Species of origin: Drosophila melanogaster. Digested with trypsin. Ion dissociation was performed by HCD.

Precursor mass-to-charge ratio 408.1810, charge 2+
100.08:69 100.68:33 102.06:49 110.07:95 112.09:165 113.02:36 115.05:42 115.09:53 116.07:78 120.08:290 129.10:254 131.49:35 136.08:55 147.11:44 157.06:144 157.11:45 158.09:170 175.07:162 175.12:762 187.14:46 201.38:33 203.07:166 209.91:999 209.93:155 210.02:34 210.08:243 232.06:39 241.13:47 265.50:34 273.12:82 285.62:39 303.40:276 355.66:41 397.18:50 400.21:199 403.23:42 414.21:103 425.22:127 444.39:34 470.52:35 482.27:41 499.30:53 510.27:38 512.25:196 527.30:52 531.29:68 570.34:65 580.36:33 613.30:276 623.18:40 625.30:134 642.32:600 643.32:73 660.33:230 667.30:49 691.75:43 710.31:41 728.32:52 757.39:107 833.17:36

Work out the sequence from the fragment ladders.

Taking the precursor at m/z 408.1810 with its charge of 2+, we get a neutral mass of 814.347 Da.

Series: y; read from: C-terminus; start: water plus a proton (19.018):
y1 175.12: +156.10 = R
y3 425.22: +250.10 = perhaps S + Y (order unknown)
y4 512.25: +87.03 = S
y5 613.30: +101.05 = T
y6 728.32: +115.02 = D
Spacing between the final y ion and MH+: 87.03 = S

That gives SDTS<250.10>R; these steps do not settle the rest.

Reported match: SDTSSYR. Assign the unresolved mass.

SY accounts for the 250.10 gap (calc. 250.095).
Calculated mass 814.346 Da; observed 814.347 Da.

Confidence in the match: confident, 99%
Fragment annotation: {"175.12": "y_1+", "613.30": "y_5+", "512.25": "y_4+", "158.09": "y_1-NH3+", "203.07": "b_2+", "112.09": "immonium R-NH3", "175.07": "a_2+", "425.22": "y_3+", "136.08": "immonium Y", "728.32": "y_6+", "157.11": "y_1-H2O+", "710.31": "y_6-H2O+", "355.66": "y_6-H2O++"}